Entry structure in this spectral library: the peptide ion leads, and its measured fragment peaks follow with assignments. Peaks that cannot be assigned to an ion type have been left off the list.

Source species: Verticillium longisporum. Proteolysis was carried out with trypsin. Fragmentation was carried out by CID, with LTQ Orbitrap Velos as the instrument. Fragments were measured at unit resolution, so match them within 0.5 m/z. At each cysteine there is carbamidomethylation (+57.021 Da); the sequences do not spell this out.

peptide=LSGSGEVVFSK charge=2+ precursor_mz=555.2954
201.3/4% b2, 234.2/4% y2, 345.3/3% b4, 381.4/9% y3, 480.3/5% y4,
513.3/3% b6-H2O, 546.5/100% precursor-H2O^2, 579.4/4% y5, 602.3/2% a7, 708.4/4% y6,
729.4/6% b8, 765.4/7% y7, 852.5/3% y8, 876.6/3% b9, 909.5/25% y9,
996.6/7% y10
Est. probability: 0.99

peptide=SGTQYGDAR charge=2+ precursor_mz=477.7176
356.1/4% b4-H2O, 396.8/9% y7-H2O^2, 405.7/5% y7^2, 418.2/8% y4, 468.8/100% precursor-H2O^2,
537.3/4% b5, 581.4/10% y5
Est. probability: 0.99